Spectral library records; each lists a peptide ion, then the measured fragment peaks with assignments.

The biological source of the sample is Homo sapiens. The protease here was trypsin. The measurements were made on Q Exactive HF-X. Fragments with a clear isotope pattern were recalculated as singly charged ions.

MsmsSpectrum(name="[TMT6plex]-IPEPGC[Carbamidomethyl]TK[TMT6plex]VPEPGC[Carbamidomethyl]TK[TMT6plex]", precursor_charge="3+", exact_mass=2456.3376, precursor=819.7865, peaks=[(110.071, 1), (112.051, 8), (136.062, 10), (136.076, 1), (138.055, 6), (152.057, 9), (155.082, 1, "int. PG"), (159.140, 1), (168.066, 1), (173.150, 6), (175.119, 3), (176.160, 2), (176.166, 2), (186.076, 1), (186.153, 3), (188.160, 2), (199.108, 5, "int. PE-CO"), (204.087, 2), (213.285, 23), (227.103, 7, "int. PE"), (229.167, 1), (230.170, 83, "whole tag"), (230.178, 4), (315.112, 2, "int. PGC[Carbamidomethyl]"), (315.259, 40, "a(1)"), (324.156, 1, "int. PEP"), (330.060, 1), (343.254, 64, "b(1)"), (376.276, 6, "y(1)"), (405.985, 2), (406.008, 2), (435.264, 2), (477.324, 5, "y(2)"), (522.297, 1), (541.357, 3, "a(3)"), (549.796, 1, "y(8)-H2O(2+)"), (569.351, 12, "b(3)"), (575.360, 1), (579.318, 2), (634.300, 1), (637.311, 3), (637.353, 1, "y(3)"), (657.389, 1), (664.406, 4), (691.400, 2), (692.401, 7), (694.034, 2), (694.377, 3, "y(4)"), (706.371, 1), (709.427, 4), (717.098, 1), (773.419, 7, "y(5)-H2O"), (780.405, 2), (786.930, 1), (787.929, 4), (788.452, 2), (790.427, 2), (791.428, 55, "y(5)"), (844.492, 1), (867.949, 2), (872.487, 12, "int. PGC[Carbamidomethyl]TK[TMT6plex]V"), (896.983, 1), (902.468, 2, "y(6)-H2O"), (920.469, 3, "y(6)"), (936.500, 2, "y(13)-NH3(2+)"), (981.497, 2), (999.513, 17, "y(7)-H2O"), (1017.526, 61, "y(7)"), (1070.589, 7), (1098.584, 22, "y(8)-H2O"), (1115.095, 2), (1116.595, 9, "y(8)"), (1119.537, 1), (1171.990, 1), (1324.675, 6), (1341.764, 26, "b(8)"), (1412.836, 12, "a(9)"), (1440.833, 17, "b(9)"), (1667.931, 12), (1734.888, 1), (1889.006, 58, "y(13)"), (1958.962, 3), (1961.984, 3), (2067.284, 1), (2072.075, 3), (2115.102, 77, "y(15)"), (2150.107, 1), (2254.102, 10), (2300.225, 10), (2302.227, 15), (2308.368, 2), (2457.179, 22), (2457.349, 100, "prec")])
How sure: 0.99

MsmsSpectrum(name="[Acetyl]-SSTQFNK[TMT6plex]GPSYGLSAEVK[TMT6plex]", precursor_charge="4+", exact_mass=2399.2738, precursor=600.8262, peaks=[(101.071, 6, "immonium Q"), (102.055, 10, "a(1)"), (104.053, 4), (110.071, 34), (120.081, 16, "immonium F"), (136.076, 38, "immonium Y"), (143.081, 7), (153.066, 4), (155.081, 3), (159.076, 6), (159.092, 3), (167.081, 3), (169.133, 9), (171.076, 4), (173.092, 4), (173.150, 3), (175.119, 9), (181.061, 4), (183.113, 12), (185.092, 4), (189.087, 2, "a(2)"), (197.128, 4), (199.071, 6, "b(2)-H2O"), (201.087, 4), (201.123, 5), (212.103, 4), (213.139, 3), (213.148, 13), (224.103, 5, "int. GPS-H2O"), (230.113, 7), (230.170, 67, "whole tag"), (230.177, 3), (235.119, 3), (240.134, 3), (242.113, 4, "int. GPS"), (248.181, 11), (254.113, 5), (264.098, 4), (280.165, 4), (281.124, 4), (282.110, 14), (298.176, 4), (299.135, 5, "int. STQ-H2O"), (300.119, 16, "b(3)-H2O"), (313.243, 5), (317.145, 3, "int. STQ"), (318.130, 4, "b(3)"), (330.271, 4), (343.254, 4), (369.213, 5), (376.276, 100, "y(1)"), (377.200, 3), (377.701, 3), (388.238, 5), (410.167, 5), (415.286, 3), (426.734, 4), (428.176, 4, "b(4)-H2O"), (433.297, 35), (447.314, 13), (472.309, 12), (475.344, 52, "y(2)"), (477.258, 4), (477.759, 5), (491.286, 3), (504.335, 3), (519.280, 21), (529.330, 3, "int. NK[TMT6plex]G"), (532.366, 24), (538.373, 3), (559.295, 9), (573.356, 3), (575.374, 5), (586.377, 6, "y(3)-H2O"), (591.384, 3), (604.387, 26, "y(3)"), (619.376, 6, "int. FNK[TMT6plex]"), (628.344, 13), (630.330, 10), (645.450, 13), (656.339, 55), (675.424, 11, "y(4)"), (701.370, 18), (762.456, 19, "y(5)"), (776.491, 7), (824.465, 27), (847.530, 6), (853.464, 6), (932.559, 5, "y(7)"), (935.497, 22), (948.577, 11), (1006.534, 18), (1024.545, 19), (1045.693, 5), (1064.556, 4, "b(7)"), (1121.578, 3, "b(8)"), (1136.598, 16), (1155.585, 7), (1200.810, 40), (1644.938, 10)])
How sure: 0.99

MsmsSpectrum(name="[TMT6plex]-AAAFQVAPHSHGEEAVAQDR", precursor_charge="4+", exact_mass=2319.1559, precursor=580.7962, peaks=[(101.071, 9, "immonium Q"), (102.055, 4, "immonium E"), (110.071, 43, "immonium H"), (112.087, 3, "immonium R-NH3"), (120.081, 37, "immonium F"), (136.076, 3), (143.118, 3), (145.118, 3), (158.092, 4, "y(1)-NH3"), (166.061, 4), (173.150, 2), (175.119, 34, "y(1)"), (207.124, 3), (214.452, 5), (225.098, 7), (230.170, 26, "whole tag"), (235.119, 15), (267.109, 2), (276.135, 3), (290.146, 2, "y(2)"), (301.207, 4, "b(1)"), (301.243, 3), (329.238, 4), (344.213, 3), (372.244, 11, "b(2)"), (376.276, 7), (415.286, 4, "a(3)"), (418.204, 4, "y(3)"), (433.298, 4), (443.282, 54, "b(3)"), (445.261, 4), (447.313, 6), (472.272, 7), (489.241, 17, "y(4)"), (504.336, 3), (516.790, 4), (518.274, 3), (544.329, 4), (563.362, 7), (565.282, 5), (567.314, 5), (578.353, 9), (588.309, 6, "y(5)"), (590.350, 32, "b(4)"), (607.377, 6), (609.330, 12), (631.361, 3), (645.275, 4, "int. PHSHGE"), (659.348, 6, "y(6)"), (671.356, 4), (690.417, 4, "a(5)"), (695.440, 2), (707.397, 9), (718.409, 29, "b(5)"), (746.388, 26), (785.399, 10), (788.391, 4, "y(7)"), (817.477, 3, "b(6)"), (844.455, 7), (845.353, 3), (870.489, 3), (888.511, 3, "b(7)"), (898.483, 7), (974.447, 13, "y(9)"), (1001.694, 6), (1004.536, 5), (1004.662, 5), (1005.434, 6), (1054.573, 5), (1071.507, 9), (1111.513, 13, "y(10)"), (1164.584, 5), (1198.543, 17, "y(11)"), (1230.719, 4), (1247.746, 4), (1266.654, 10), (1293.654, 2), (1317.592, 4, "y(12)-H2O"), (1329.793, 4), (1335.603, 8, "y(12)"), (1346.815, 22), (1414.642, 2, "y(13)-H2O"), (1416.809, 3), (1419.807, 5), (1432.657, 9, "y(13)"), (1458.834, 4), (1475.856, 11), (1574.927, 32), (1584.913, 5), (1585.810, 3), (1723.919, 4), (1741.926, 11), (1776.984, 3), (1992.074, 23), (2082.087, 3), (2146.184, 14), (2164.185, 47), (2180.152, 3), (2302.297, 7), (2320.308, 100)])
How sure: 0.99